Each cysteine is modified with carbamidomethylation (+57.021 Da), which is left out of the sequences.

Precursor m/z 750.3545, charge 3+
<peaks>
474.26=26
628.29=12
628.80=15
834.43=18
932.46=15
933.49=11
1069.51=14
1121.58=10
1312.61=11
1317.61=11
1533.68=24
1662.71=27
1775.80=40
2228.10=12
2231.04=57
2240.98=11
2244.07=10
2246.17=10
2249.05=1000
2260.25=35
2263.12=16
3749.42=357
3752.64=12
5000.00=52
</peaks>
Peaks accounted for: [(474.26, "y4"), (1317.61, "y11"), (932.46, "b8"), (1069.51, "b9 +H"), (628.29, "b11^2 +GE"), (1775.80, "b15"), (2249.05, "p"), (628.80, "b11^2 M+1")]
Rank 1: RQEYIANGHGEYEEVPTEK
Match confidence: 60%
Close rivals: none found
Observed mass: 2248.042 Da

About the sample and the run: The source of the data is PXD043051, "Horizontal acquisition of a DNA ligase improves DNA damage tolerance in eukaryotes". Sample species: Adineta vaga. Experimental condition: material: whole animal soluble protein extract. The protease here was trypsin. Spectrometer: timsTOF Pro.